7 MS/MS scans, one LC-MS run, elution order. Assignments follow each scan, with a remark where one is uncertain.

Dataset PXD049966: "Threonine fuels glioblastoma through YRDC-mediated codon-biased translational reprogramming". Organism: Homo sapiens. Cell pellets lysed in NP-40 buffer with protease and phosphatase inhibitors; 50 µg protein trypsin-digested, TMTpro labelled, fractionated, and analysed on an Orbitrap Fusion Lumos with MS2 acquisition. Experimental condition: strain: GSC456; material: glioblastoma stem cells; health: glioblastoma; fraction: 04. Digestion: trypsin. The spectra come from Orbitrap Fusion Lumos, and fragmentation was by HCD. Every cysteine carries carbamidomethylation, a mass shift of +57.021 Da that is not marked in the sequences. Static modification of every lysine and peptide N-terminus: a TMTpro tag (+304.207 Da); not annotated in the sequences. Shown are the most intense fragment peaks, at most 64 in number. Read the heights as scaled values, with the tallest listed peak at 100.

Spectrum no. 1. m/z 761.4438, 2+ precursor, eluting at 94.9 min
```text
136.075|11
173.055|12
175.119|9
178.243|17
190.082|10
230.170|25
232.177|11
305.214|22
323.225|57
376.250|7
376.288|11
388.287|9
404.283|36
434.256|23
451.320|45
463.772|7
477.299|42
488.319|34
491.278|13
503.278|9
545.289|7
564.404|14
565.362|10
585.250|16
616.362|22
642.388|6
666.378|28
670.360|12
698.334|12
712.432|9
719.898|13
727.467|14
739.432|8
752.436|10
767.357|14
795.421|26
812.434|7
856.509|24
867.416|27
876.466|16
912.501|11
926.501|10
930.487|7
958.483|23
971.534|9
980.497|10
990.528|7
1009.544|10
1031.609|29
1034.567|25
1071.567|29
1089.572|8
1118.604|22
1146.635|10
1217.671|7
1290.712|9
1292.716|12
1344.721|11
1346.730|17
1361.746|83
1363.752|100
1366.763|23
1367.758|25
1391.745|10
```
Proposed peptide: VFDEYLK
Estimated confidence: near certain, 99%
Runners-up: n/a
Molecular formula: C60[13C]14H114N10[15N]4O19; Theoretical neutral mass: 1520.8736 Da; Matched intensity: 27%; From protein: Annexin A6 (ANXA6, P08133); Organism: Homo sapiens
Assigned peaks:
```text
136.075|11 = imm. Y
173.055|12 = unassigned
175.119|9 = unassigned
178.243|17 = unassigned
190.082|10 = unassigned
230.170|25 = unassigned
232.177|11 = unassigned
305.214|22 = intact tag
323.225|57 = unassigned
376.250|7 = unassigned
376.288|11 = a1
388.287|9 = unassigned
404.283|36 = b1
434.256|23 = unassigned
451.320|45 = y1
463.772|7 = unassigned
477.299|42 = unassigned
488.319|34 = unassigned
491.278|13 = unassigned
503.278|9 = unassigned
545.289|7 = unassigned
564.404|14 = y2
565.362|10 = unassigned
585.250|16 = unassigned
616.362|22 = unassigned
642.388|6 = unassigned
666.378|28 = b3
670.360|12 = unassigned
698.334|12 = unassigned
712.432|9 = unassigned
719.898|13 = unassigned
727.467|14 = y3
739.432|8 = unassigned
752.436|10 = prec-H2O^2
767.357|14 = unassigned
795.421|26 = b4
812.434|7 = unassigned
856.509|24 = y4
867.416|27 = unassigned
876.466|16 = unassigned
912.501|11 = unassigned
926.501|10 = unassigned
930.487|7 = a5
958.483|23 = b5
971.534|9 = y5
980.497|10 = unassigned
990.528|7 = unassigned
1009.544|10 = unassigned
1031.609|29 = unassigned
1034.567|25 = unassigned
1071.567|29 = b6
1089.572|8 = unassigned
1118.604|22 = y6
1146.635|10 = unassigned
1217.671|7 = unassigned
1290.712|9 = unassigned
1292.716|12 = unassigned
1344.721|11 = unassigned
1346.730|17 = unassigned
1361.746|83 = unassigned
1363.752|100 = unassigned
1366.763|23 = unassigned
1367.758|25 = unassigned
1391.745|10 = unassigned
```

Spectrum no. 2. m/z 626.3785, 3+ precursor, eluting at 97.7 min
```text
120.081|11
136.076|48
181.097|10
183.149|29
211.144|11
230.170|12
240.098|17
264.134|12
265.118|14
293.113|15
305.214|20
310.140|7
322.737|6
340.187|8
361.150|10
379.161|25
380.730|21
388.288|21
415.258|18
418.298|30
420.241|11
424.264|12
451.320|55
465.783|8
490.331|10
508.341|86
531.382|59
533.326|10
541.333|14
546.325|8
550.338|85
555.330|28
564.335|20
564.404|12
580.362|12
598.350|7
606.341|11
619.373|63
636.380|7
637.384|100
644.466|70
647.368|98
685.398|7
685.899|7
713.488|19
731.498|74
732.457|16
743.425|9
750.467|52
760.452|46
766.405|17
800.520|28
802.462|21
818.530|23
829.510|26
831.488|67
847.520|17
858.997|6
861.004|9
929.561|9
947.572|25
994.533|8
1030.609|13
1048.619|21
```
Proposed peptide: LLLSSET(-18.01)PIEGK
Estimated confidence: likely, 70%
Runners-up: LLLSSETPIE(-18.01)GK (long shot, 5%)
Assigned peaks under the best match:
```text
120.081|11 = unassigned
136.076|48 = unassigned
181.097|10 = T(-18.01)P internal
183.149|29 = PI-CO internal
211.144|11 = PI internal
230.170|12 = unassigned
240.098|17 = unassigned
264.134|12 = unassigned
265.118|14 = unassigned
293.113|15 = unassigned
305.214|20 = intact tag
310.140|7 = ET(-18.01)P internal
322.737|6 = unassigned
340.187|8 = PIE internal
361.150|10 = unassigned
379.161|25 = unassigned
380.730|21 = unassigned
388.288|21 = unassigned
415.258|18 = y5-H2O^2
418.298|30 = b1
420.241|11 = unassigned
424.264|12 = y5^2
451.320|55 = y1
465.783|8 = y6^2
490.331|10 = y2-H2O
508.341|86 = y2
531.382|59 = b2
533.326|10 = unassigned
541.333|14 = unassigned
546.325|8 = unassigned
550.338|85 = unassigned
555.330|28 = unassigned
564.335|20 = unassigned
564.404|12 = unassigned
580.362|12 = unassigned
598.350|7 = unassigned
606.341|11 = unassigned
619.373|63 = y3-H2O
636.380|7 = unassigned
637.384|100 = y3
644.466|70 = b3
647.368|98 = unassigned
685.398|7 = unassigned
685.899|7 = unassigned
713.488|19 = b4-H2O
731.498|74 = b4
732.457|16 = y4-H2O
743.425|9 = unassigned
750.467|52 = y4
760.452|46 = unassigned
766.405|17 = unassigned
800.520|28 = b5-H2O
802.462|21 = unassigned
818.530|23 = b5
829.510|26 = y5-H2O
831.488|67 = unassigned
847.520|17 = y5
858.997|6 = unassigned
861.004|9 = unassigned
929.561|9 = b6-H2O
947.572|25 = b6
994.533|8 = unassigned
1030.609|13 = b7
1048.619|21 = unassigned
```

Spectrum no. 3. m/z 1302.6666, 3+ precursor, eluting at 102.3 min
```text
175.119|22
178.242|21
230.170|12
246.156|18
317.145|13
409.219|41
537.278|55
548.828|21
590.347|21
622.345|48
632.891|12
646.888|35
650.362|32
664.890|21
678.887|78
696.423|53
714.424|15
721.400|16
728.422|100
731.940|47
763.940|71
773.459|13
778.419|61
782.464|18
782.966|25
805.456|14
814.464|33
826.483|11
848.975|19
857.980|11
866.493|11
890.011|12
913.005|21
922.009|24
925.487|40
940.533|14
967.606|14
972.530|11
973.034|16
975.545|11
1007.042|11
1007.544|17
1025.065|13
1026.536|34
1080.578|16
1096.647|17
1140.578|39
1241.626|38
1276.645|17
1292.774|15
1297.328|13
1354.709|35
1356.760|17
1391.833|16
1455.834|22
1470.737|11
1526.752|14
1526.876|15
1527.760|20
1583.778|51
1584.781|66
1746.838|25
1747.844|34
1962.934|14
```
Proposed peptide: TKEEM(+15.99)IVATSQTSQYGGDLTNTFGAIQYAR as its M+1 isotope
Estimated confidence: toss-up, 60%
Runners-up: TKEEM(+15.99)IVATSQTSQ(+0.98)YGGDLTNTFGAIQYAR (long shot, 35%)
From protein: Integrin alpha-2 (ITGA2, P17301); Organism: Homo sapiens
Assigned peaks under the best match:
```text
175.119|22 = y1
178.242|21 = unassigned
230.170|12 = unassigned
246.156|18 = y2
317.145|13 = TSQ internal
409.219|41 = y3
537.278|55 = y4
548.828|21 = b4^2
590.347|21 = unassigned
622.345|48 = b5^2
632.891|12 = unassigned
646.888|35 = unassigned
650.362|32 = y5
664.890|21 = unassigned
678.887|78 = b6^2
696.423|53 = unassigned
714.424|15 = unassigned
721.400|16 = y6
728.422|100 = b7^2
731.940|47 = unassigned
763.940|71 = b8^2
773.459|13 = unassigned
778.419|61 = y7
782.464|18 = unassigned
782.966|25 = unassigned
805.456|14 = b9-H2O^2
814.464|33 = b9^2
826.483|11 = unassigned
848.975|19 = b10-H2O^2
857.980|11 = b10^2
866.493|11 = unassigned
890.011|12 = unassigned
913.005|21 = b11-H2O^2
922.009|24 = b11^2
925.487|40 = y8
940.533|14 = unassigned
967.606|14 = b3
972.530|11 = b12^2
973.034|16 = b12^2+i
975.545|11 = unassigned
1007.042|11 = b13-H2O^2
1007.544|17 = b13-NH3^2
1025.065|13 = unassigned
1026.536|34 = y9
1080.578|16 = unassigned
1096.647|17 = b4
1140.578|39 = y10
1241.626|38 = y11
1276.645|17 = unassigned
1292.774|15 = b6-CH4SO
1297.328|13 = unassigned
1354.709|35 = y12
1356.760|17 = b6
1391.833|16 = b7-CH4SO
1455.834|22 = b7
1470.737|11 = unassigned
1526.752|14 = y14
1526.876|15 = b8
1527.760|20 = y14+i
1583.778|51 = y15
1584.781|66 = y15+i
1746.838|25 = y16
1747.844|34 = y16+i
1962.934|14 = unassigned
```

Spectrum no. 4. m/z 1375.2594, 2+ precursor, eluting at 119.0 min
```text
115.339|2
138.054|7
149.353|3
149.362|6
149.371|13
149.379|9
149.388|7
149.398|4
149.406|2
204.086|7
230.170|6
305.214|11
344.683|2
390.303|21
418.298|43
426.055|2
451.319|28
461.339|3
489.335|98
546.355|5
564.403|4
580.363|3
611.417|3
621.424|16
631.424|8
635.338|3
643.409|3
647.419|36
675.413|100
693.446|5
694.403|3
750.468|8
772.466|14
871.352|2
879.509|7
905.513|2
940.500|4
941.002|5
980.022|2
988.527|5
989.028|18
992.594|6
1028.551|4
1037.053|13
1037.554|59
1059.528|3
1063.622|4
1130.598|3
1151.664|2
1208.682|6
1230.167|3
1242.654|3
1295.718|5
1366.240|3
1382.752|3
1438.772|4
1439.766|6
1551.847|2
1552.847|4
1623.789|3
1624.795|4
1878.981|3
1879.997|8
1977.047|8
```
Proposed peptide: IAWPPPTELGSSGSALEEGIK as its M+2 isotope
Estimated confidence: near certain, 99%
Runners-up: n/a
Molecular formula: C112[13C]14H201N25[15N]4O38; Theoretical neutral mass: 2746.5038 Da; Matched intensity: 76%; From protein: LIM domain and actin-binding protein 1 (LIMA1, Q9UHB6); Organism: Homo sapiens
Assigned peaks:
```text
115.339|2 = unassigned
138.054|7 = unassigned
149.353|3 = unassigned
149.362|6 = unassigned
149.371|13 = unassigned
149.379|9 = unassigned
149.388|7 = unassigned
149.398|4 = unassigned
149.406|2 = unassigned
204.086|7 = unassigned
230.170|6 = unassigned
305.214|11 = intact tag
344.683|2 = unassigned
390.303|21 = a1
418.298|43 = b1
426.055|2 = unassigned
451.319|28 = y1
461.339|3 = a2
489.335|98 = b2
546.355|5 = unassigned
564.403|4 = y2
580.363|3 = unassigned
611.417|3 = unassigned
621.424|16 = y3
631.424|8 = unassigned
635.338|3 = PPPTEL internal
643.409|3 = unassigned
647.419|36 = a3
675.413|100 = b3
693.446|5 = unassigned
694.403|3 = unassigned
750.468|8 = y4
772.466|14 = b4
871.352|2 = unassigned
879.509|7 = y5
905.513|2 = unassigned
940.500|4 = unassigned
941.002|5 = unassigned
980.022|2 = y17-NH3^2
988.527|5 = y17^2
989.028|18 = y17^2+i
992.594|6 = y6
1028.551|4 = unassigned
1037.053|13 = y18^2
1037.554|59 = y18^2+i
1059.528|3 = unassigned
1063.622|4 = y7
1130.598|3 = unassigned
1151.664|2 = unassigned
1208.682|6 = unassigned
1230.167|3 = unassigned
1242.654|3 = unassigned
1295.718|5 = unassigned
1366.240|3 = unassigned
1382.752|3 = unassigned
1438.772|4 = y12
1439.766|6 = y12+i
1551.847|2 = y13
1552.847|4 = y13+i
1623.789|3 = unassigned
1624.795|4 = unassigned
1878.981|3 = y16
1879.997|8 = y16+i
1977.047|8 = unassigned
```

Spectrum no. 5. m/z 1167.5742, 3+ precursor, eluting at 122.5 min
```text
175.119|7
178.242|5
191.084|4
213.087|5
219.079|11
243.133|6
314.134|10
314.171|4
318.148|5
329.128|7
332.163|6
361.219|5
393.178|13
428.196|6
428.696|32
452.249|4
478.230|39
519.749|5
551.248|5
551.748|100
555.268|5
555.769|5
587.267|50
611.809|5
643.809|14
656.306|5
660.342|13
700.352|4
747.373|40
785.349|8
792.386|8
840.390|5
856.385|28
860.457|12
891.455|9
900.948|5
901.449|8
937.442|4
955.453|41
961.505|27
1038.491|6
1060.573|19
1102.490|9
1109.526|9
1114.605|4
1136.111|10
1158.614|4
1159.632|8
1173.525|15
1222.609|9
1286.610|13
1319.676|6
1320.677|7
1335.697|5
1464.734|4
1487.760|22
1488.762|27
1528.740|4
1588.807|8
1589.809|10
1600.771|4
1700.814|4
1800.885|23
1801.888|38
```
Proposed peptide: M(+31.99)GMEAVM(+15.99)ALLEATPDTPACVVTLSGNQSVR
Estimated confidence: toss-up, 50%
Runners-up: MGM(+31.99)EAVM(+15.99)ALLEATPDTPACVVTLSGNQSVR (long shot, 35%)
From protein: ATP-dependent 6-phosphofructokinase, liver type (PFKL, P17858); Organism: Homo sapiens
Assigned peaks under the best match:
```text
175.119|7 = y1
178.242|5 = unassigned
191.084|4 = unassigned
213.087|5 = unassigned
219.079|11 = unassigned
243.133|6 = unassigned
314.134|10 = TPD internal
314.171|4 = LEA internal
318.148|5 = AVM(+15.99) internal
329.128|7 = PAC internal
332.163|6 = M(+15.99)AL internal
361.219|5 = y3
393.178|13 = unassigned
428.196|6 = PACV internal
428.696|32 = unassigned
452.249|4 = unassigned
478.230|39 = unassigned
519.749|5 = unassigned
551.248|5 = unassigned
551.748|100 = unassigned
555.268|5 = unassigned
555.769|5 = unassigned
587.267|50 = unassigned
611.809|5 = unassigned
643.809|14 = unassigned
656.306|5 = b3
660.342|13 = y6
700.352|4 = unassigned
747.373|40 = y7
785.349|8 = b4
792.386|8 = unassigned
840.390|5 = unassigned
856.385|28 = b5
860.457|12 = y8
891.455|9 = unassigned
900.948|5 = y17^2
901.449|8 = y17^2+i
937.442|4 = b6-H2O
955.453|41 = b6
961.505|27 = y9
1038.491|6 = b7-CH4SO
1060.573|19 = y10
1102.490|9 = b7
1109.526|9 = b8-CH4SO
1114.605|4 = unassigned
1136.111|10 = unassigned
1158.614|4 = unassigned
1159.632|8 = y11
1173.525|15 = b8
1222.609|9 = b9-CH4SO
1286.610|13 = b9
1319.676|6 = y12
1320.677|7 = y12+i
1335.697|5 = b10-CH4SO
1464.734|4 = b11-CH4SO
1487.760|22 = y14
1488.762|27 = y14+i
1528.740|4 = b11
1588.807|8 = y15
1589.809|10 = y15+i
1600.771|4 = unassigned
1700.814|4 = b13
1800.885|23 = y17
1801.888|38 = y17+i
```

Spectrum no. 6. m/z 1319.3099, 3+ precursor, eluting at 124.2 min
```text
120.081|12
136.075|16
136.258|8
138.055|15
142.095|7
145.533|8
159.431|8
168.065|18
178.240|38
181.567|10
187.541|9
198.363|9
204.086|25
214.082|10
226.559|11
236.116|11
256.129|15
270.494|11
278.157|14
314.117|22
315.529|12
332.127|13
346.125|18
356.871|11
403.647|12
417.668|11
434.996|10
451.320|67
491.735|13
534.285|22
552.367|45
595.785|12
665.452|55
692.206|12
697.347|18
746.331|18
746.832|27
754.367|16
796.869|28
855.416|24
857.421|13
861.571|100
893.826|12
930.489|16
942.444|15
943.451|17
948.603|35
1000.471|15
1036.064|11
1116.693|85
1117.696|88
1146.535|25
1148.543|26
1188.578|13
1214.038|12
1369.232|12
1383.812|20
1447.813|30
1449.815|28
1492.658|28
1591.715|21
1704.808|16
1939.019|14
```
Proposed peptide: NDYGTSGFSEEVLYYTSGCAPSM(+15.99)PASPVLTK as its M+3 isotope
Estimated confidence: very likely, 90%
Runners-up: n/a
Molecular formula: C162[13C]14H268N36[15N]4O58S2; Theoretical neutral mass: 3951.9044 Da; Matched intensity: 55%; From protein: Fibronectin type-III domain-containing protein 3A (FNDC3A, Q9Y2H6); Organism: Homo sapiens
Assigned peaks:
```text
120.081|12 = imm. F
136.075|16 = imm. Y
136.258|8 = unassigned
138.055|15 = unassigned
142.095|7 = unassigned
145.533|8 = unassigned
159.431|8 = unassigned
168.065|18 = unassigned
178.240|38 = unassigned
181.567|10 = unassigned
187.541|9 = unassigned
198.363|9 = unassigned
204.086|25 = unassigned
214.082|10 = unassigned
226.559|11 = unassigned
236.116|11 = unassigned
256.129|15 = APS internal
270.494|11 = unassigned
278.157|14 = unassigned
314.117|22 = PSM(+15.99)-H2O internal
315.529|12 = unassigned
332.127|13 = PSM(+15.99) internal
346.125|18 = SEE internal
356.871|11 = unassigned
403.647|12 = unassigned
417.668|11 = unassigned
434.996|10 = unassigned
451.320|67 = y1
491.735|13 = unassigned
534.285|22 = b2
552.367|45 = y2
595.785|12 = unassigned
665.452|55 = y3
692.206|12 = unassigned
697.347|18 = b3
746.331|18 = unassigned
746.832|27 = unassigned
754.367|16 = b4
796.869|28 = unassigned
855.416|24 = b5
857.421|13 = unassigned
861.571|100 = y5
893.826|12 = unassigned
930.489|16 = unassigned
942.444|15 = b6
943.451|17 = b6+i
948.603|35 = y6
1000.471|15 = unassigned
1036.064|11 = unassigned
1116.693|85 = y8
1117.696|88 = y8+i
1146.535|25 = b8
1148.543|26 = unassigned
1188.578|13 = unassigned
1214.038|12 = unassigned
1369.232|12 = unassigned
1383.812|20 = y11-CH4SO
1447.813|30 = y11
1449.815|28 = unassigned
1492.658|28 = unassigned
1591.715|21 = unassigned
1704.808|16 = unassigned
1939.019|14 = unassigned
```

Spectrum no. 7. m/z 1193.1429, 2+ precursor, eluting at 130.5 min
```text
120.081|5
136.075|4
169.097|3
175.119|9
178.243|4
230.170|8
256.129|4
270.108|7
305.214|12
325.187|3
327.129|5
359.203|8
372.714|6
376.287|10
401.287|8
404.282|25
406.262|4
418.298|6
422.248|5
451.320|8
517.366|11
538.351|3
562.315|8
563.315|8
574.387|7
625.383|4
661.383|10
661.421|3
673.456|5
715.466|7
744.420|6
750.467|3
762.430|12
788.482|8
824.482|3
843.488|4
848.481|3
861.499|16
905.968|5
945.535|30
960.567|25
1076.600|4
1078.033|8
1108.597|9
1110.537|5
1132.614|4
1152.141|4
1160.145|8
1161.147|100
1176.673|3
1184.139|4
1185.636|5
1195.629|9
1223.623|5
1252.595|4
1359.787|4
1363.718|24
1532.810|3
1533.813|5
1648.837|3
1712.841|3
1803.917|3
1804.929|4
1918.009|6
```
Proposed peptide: VLGVDQSEILYQ(+0.98)AM(+15.99)DIIR as its M+1 isotope
Estimated confidence: toss-up, 40%
Runners-up: VLGVDQSEILYQAM(+15.99)DIIR as its M+2 isotope (long shot, 20%); VLGVDQ(+0.98)SEILYQAM(+15.99)DIIR as its M+1 isotope (long shot, 5%)
Assigned peaks under the best match:
```text
120.081|5 = unassigned
136.075|4 = imm. Y
169.097|3 = unassigned
175.119|9 = y1
178.243|4 = unassigned
230.170|8 = unassigned
256.129|4 = unassigned
270.108|7 = unassigned
305.214|12 = intact tag
325.187|3 = unassigned
327.129|5 = unassigned
359.203|8 = unassigned
372.714|6 = unassigned
376.287|10 = a1
401.287|8 = y3
404.282|25 = b1
406.262|4 = unassigned
418.298|6 = unassigned
422.248|5 = unassigned
451.320|8 = unassigned
517.366|11 = b2
538.351|3 = unassigned
562.315|8 = unassigned
563.315|8 = unassigned
574.387|7 = b3
625.383|4 = unassigned
661.383|10 = unassigned
661.421|3 = unassigned
673.456|5 = b4
715.466|7 = unassigned
744.420|6 = unassigned
750.467|3 = unassigned
762.430|12 = unassigned
788.482|8 = b5
824.482|3 = unassigned
843.488|4 = unassigned
848.481|3 = unassigned
861.499|16 = unassigned
905.968|5 = unassigned
945.535|30 = unassigned
960.567|25 = unassigned
1076.600|4 = unassigned
1078.033|8 = unassigned
1108.597|9 = unassigned
1110.537|5 = unassigned
1132.614|4 = b8
1152.141|4 = unassigned
1160.145|8 = unassigned
1161.147|100 = unassigned
1176.673|3 = unassigned
1184.139|4 = unassigned
1185.636|5 = unassigned
1195.629|9 = unassigned
1223.623|5 = unassigned
1252.595|4 = unassigned
1359.787|4 = unassigned
1363.718|24 = unassigned
1532.810|3 = unassigned
1533.813|5 = unassigned
1648.837|3 = unassigned
1712.841|3 = unassigned
1803.917|3 = y16-CH4SO
1804.929|4 = y16-CH4SO+i
1918.009|6 = unassigned
```